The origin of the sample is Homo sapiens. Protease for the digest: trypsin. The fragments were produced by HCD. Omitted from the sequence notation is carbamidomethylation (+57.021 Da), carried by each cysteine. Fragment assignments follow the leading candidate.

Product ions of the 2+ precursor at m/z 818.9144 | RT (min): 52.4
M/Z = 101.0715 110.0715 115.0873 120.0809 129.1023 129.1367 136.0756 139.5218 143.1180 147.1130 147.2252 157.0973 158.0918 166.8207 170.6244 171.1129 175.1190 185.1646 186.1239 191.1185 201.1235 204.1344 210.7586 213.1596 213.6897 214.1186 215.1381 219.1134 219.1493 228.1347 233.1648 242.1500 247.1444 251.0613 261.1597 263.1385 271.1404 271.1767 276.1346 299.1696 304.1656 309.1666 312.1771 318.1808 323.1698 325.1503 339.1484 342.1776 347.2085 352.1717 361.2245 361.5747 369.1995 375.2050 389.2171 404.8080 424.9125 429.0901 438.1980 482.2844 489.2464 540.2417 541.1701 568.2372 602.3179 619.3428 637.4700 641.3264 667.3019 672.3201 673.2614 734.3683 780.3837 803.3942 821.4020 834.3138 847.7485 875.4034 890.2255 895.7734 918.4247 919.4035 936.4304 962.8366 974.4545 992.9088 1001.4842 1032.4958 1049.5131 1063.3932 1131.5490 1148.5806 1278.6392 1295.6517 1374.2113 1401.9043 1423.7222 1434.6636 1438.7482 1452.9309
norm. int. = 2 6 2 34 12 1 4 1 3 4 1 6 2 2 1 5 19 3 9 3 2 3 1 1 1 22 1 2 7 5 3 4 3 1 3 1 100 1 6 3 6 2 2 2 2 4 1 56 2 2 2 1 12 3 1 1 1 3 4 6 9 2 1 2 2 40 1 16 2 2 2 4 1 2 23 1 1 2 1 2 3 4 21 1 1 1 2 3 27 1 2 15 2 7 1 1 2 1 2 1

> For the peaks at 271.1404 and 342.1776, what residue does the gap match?
The two peaks differ by 71.0372; this matches alanine (A), residue mass 71.0371.

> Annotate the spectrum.
271.1404 b3; 342.1776 b4; 619.3428 y5; 120.0809 F immonium; 1049.5131 y9; 821.4020 y7; 214.1186 b2; 936.4304 y8; 175.1190 y1; 1148.5806 y10; 369.1995 y3; 186.1239 a2; 489.2464 b5; 219.1493 int. FV-CO; 1295.6517 y11; 110.0715 H immonium; 482.2844 y4; 276.1346 int. GAF; 171.1129 int. LG; 242.1500 int. LGA; 919.4035 y8-NH3; 734.3683 y6; 143.1180 int. LG-CO; 247.1444 int. FV; 375.2050 int. GAFV; 918.4247 y8-H2O; 185.1646 int. VI-CO; 1032.4958 y9-NH3; 191.1185 int. AF-CO; 219.1134 int. AF; 158.0918 y1-NH3; 352.1717 y3-NH3; 318.1808 int. AFV; 312.1771 y2; 1131.5490 y10-NH3; 803.3942 y7-H2O; 602.3179 y5-NH3; 389.2171 int. LGAF; 213.1596 int. VI

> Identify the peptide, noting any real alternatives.
[Carbamyl]-GLGAFVIDSDHLGHR
Match confidence: very high

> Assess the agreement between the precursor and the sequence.
The deviation from the calculated m/z of 818.9132 is +1.5 ppm.

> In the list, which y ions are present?
y1, y2, y3, y4, y5, y6, y7, y8, y9, y10 and y11.

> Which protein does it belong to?
Bifunctional coenzyme A synthase (COASY, Q13057), residues 380 to 394.